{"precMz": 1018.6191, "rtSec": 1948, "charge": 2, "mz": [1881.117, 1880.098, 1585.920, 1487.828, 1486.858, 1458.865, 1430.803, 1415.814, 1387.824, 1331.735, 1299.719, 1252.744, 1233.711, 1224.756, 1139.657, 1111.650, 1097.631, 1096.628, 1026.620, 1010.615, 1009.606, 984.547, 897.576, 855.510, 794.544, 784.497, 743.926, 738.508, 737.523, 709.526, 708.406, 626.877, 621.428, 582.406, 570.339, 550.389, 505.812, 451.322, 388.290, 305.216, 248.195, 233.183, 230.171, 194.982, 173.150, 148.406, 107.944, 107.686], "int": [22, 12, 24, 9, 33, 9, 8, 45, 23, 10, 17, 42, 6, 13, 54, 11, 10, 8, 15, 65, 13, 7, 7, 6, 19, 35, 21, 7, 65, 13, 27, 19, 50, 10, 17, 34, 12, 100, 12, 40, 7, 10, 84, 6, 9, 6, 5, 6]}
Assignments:
* 451.322 = y1 +K(tmtpro)
* 550.389 = y2 +V
* 621.428 = y3 +A
* 784.497 = y4 +Y
* 897.576 = y5 +L
* 1026.620 = y6 +E
* 1299.719 = y9 +GTD
* 737.523 = b1 +(tmtpro)-K(tmtpro)
* 794.544 = b2 +G
* 1010.615 = b4 +TD
* 1139.657 = b5 +E
* 570.339 = b5²⁺
* 1252.744 = b6 +L
* 626.877 = b6²⁺
* 1415.814 = b7 +Y
* 708.406 = b7²⁺
* 1486.858 = b8 +A
* 743.926 = b8²⁺
* 1585.920 = b9 +V
* 709.526 = a1
* 1224.756 = a6
* 1009.606 = precursor-H2O²⁺
* 305.216 = intact tag
Top hit: (tmtpro)-K(tmtpro)GTDELYAVK(tmtpro) (0.99)
Modified residues: a TMTpro tag on the N-terminus, a TMTpro tag on K1 and a TMTpro tag on K10
Elemental formula: C74[13C]21H157N15[15N]6O26
Theoretical neutral mass: 2035.2135 Da
Error: +5.0 ppm
Share of listed intensity explained: 71%
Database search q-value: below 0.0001
Protein's organism: Mus musculus
Observed mass: 2035.224 Da
Stretches of unproven order: T3-D4

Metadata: In terms of species, the sample is from Mus musculus. The sample: material: medial prefrontal cortex. Proteolytic enzyme: trypsin. The peptides were measured on Orbitrap Fusion Lumos.